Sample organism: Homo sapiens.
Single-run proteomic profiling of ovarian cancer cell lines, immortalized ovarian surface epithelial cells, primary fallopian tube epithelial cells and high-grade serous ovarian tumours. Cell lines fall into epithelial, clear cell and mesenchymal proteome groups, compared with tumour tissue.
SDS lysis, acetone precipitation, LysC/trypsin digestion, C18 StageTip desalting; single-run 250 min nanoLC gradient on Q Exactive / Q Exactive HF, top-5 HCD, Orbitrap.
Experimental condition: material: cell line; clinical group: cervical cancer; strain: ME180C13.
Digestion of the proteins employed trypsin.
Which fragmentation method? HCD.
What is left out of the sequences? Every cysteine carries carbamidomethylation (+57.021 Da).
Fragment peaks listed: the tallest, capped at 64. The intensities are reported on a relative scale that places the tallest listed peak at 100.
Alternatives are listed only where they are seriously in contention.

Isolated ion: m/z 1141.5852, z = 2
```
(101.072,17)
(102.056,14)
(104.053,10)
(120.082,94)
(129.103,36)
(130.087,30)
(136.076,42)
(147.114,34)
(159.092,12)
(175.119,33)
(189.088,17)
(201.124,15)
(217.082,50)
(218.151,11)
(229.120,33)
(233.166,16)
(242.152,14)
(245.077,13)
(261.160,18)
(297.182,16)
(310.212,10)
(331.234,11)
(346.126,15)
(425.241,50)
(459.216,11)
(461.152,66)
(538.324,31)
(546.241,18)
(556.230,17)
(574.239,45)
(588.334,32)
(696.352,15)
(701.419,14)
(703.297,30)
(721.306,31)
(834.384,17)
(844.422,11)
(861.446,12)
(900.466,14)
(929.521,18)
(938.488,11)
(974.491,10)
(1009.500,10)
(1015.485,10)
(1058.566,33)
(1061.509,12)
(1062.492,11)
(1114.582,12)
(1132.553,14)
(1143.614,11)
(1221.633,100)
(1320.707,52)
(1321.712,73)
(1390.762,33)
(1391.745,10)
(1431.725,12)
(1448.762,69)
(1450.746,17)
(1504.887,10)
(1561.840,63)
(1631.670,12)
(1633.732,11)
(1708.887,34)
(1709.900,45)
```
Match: SEEDLFLQVYEDLIQELAK, high
PTMs: none; From protein: Nicotinamide riboside kinase 1 (NMRK1, Q9NWW6); Taxon: Homo sapiens; Stretches of unproven order: S1-E2, D12-L13, Q15-E16
Peaks accounted for:
```
(101.072,17) = imm(Q)
(102.056,14) = imm(E)
(104.053,10) = none
(120.082,94) = imm(F)
(129.103,36) = y1-H2O+
(130.087,30) = y1-NH3+
(136.076,42) = imm(Y)
(147.114,34) = y1+
(159.092,12) = none
(175.119,33) = none
(189.088,17) = a2+
(201.124,15) = y2-NH3+
(217.082,50) = b2+
(218.151,11) = y2+
(229.120,33) = int DL
(233.166,16) = int LF-CO
(242.152,14) = int LQ
(245.077,13) = int ED
(261.160,18) = int LF
(297.182,16) = none
(310.212,10) = none
(331.234,11) = y3+
(346.126,15) = b3+
(425.241,50) = none
(459.216,11) = none
(461.152,66) = b4+
(538.324,31) = none
(546.241,18) = a5+
(556.230,17) = b5-H2O+
(574.239,45) = b5+
(588.334,32) = y5+
(696.352,15) = none
(701.419,14) = y6+
(703.297,30) = b6-H2O+
(721.306,31) = b6+
(834.384,17) = b7+
(844.422,11) = none
(861.446,12) = none
(900.466,14) = none
(929.521,18) = y8+
(938.488,11) = none
(974.491,10) = none
(1009.500,10) = none
(1015.485,10) = none
(1058.566,33) = y9+
(1061.509,12) = b9+
(1062.492,11) = none
(1114.582,12) = none
(1132.553,14) = parent-H2O++
(1143.614,11) = none
(1221.633,100) = y10+
(1320.707,52) = y11+
(1321.712,73) = y11+ 13C
(1390.762,33) = none
(1391.745,10) = none
(1431.725,12) = y12-NH3+
(1448.762,69) = y12+
(1450.746,17) = none
(1504.887,10) = none
(1561.840,63) = y13+
(1631.670,12) = none
(1633.732,11) = none
(1708.887,34) = y14+
(1709.900,45) = y14+ 13C
```